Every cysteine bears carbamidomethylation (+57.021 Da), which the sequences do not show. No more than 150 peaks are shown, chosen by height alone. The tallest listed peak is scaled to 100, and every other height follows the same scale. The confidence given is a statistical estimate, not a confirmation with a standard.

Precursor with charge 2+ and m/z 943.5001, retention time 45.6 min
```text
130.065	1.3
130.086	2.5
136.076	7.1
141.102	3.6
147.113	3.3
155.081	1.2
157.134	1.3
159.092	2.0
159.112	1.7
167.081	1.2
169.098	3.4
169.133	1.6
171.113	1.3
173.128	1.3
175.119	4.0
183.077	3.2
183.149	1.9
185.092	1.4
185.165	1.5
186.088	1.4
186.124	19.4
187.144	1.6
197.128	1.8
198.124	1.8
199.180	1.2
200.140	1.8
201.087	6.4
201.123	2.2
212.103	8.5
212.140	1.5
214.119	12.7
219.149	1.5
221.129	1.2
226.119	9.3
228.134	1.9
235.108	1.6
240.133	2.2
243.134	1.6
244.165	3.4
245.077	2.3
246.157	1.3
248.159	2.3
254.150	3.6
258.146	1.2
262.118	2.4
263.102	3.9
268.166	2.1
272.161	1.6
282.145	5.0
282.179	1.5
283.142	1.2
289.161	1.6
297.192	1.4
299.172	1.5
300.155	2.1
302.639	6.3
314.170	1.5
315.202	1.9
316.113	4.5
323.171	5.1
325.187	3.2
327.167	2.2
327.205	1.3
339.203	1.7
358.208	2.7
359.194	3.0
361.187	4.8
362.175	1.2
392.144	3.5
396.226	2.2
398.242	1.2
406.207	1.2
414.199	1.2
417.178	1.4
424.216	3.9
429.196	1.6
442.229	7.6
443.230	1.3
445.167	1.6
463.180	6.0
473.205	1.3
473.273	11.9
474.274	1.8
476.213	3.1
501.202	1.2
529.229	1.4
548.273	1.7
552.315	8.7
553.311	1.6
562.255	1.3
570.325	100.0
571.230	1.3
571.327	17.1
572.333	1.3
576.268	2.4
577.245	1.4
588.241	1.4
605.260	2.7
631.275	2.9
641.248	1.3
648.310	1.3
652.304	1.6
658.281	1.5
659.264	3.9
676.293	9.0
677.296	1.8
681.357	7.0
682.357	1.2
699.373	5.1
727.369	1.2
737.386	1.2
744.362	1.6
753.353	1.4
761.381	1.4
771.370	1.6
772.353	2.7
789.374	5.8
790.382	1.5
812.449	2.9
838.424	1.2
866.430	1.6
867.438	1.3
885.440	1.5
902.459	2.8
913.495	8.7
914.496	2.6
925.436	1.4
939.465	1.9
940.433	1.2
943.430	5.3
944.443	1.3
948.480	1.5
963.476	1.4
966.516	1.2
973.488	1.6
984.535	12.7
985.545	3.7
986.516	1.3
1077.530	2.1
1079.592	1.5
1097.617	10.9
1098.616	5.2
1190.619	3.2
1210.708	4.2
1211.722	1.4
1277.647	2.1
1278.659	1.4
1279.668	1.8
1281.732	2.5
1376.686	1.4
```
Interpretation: NVFDEAILATLEPPQTK 99%
Modifications: none | Molecular formula: C85H136N20O28 | Monoisotopic mass: 1884.9833 Da | Explained intensity: 66% | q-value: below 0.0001 | Organism: Echinococcus multilocularis | Order taken from the database: N1-V2, P14-Q15
Peak identities: 147.113 y1, 248.159 y2, 473.273 y4, 570.325 y5, 699.373 y6, 812.449 y7, 913.495 y8, 984.535 y9, 1097.617 y10, 1210.708 y11, 1281.732 y12, 214.119 b2, 361.187 b3, 476.213 b4, 605.260 b5, 676.293 b6, 789.374 b7, 902.459 b8, 973.488 b9, 130.086 y1-NH3, 358.208 y3-H2O, 359.194 y3-NH3, 552.315 y5-H2O, 681.357 y6-H2O, 966.516 y9-H2O, 1079.592 y10-H2O, 658.281 b6-H2O, 659.264 b6-NH3, 771.370 b7-H2O, 772.353 b7-NH3, 885.440 b8-NH3, 186.124 a2, 761.381 a7, 183.077 internal-EA-H2O, 198.124 internal-PQ-CO, 201.087 internal-EA, 226.119 internal-PQ, 235.108 internal-FD-CO, 243.134 internal-LE, 245.077 internal-DE, 263.102 internal-FD, 314.170 internal-EAI, 316.113 internal-DEA, 323.171 internal-PPQ, 327.167 internal-PQT, 392.144 internal-FDE, 424.216 internal-PPQT, 429.196 internal-DEAI, 463.180 internal-FDEA, 474.274 y4+i, 571.327 y5+i, 572.333 y5+2i, 677.296 b6+i, 682.357 y6-H2O+i, 790.382 b7+i, 914.496 y8+i, 985.545 y9+i, 1098.616 y10+i

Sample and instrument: Species sampled: Echinococcus multilocularis. Recorded for this sample: material: metacestode vesicle tissue; method: nanoLC C18, Q Exactive, data-dependent label-free. Cleavage enzyme: trypsin. Fragmentation was done with HCD.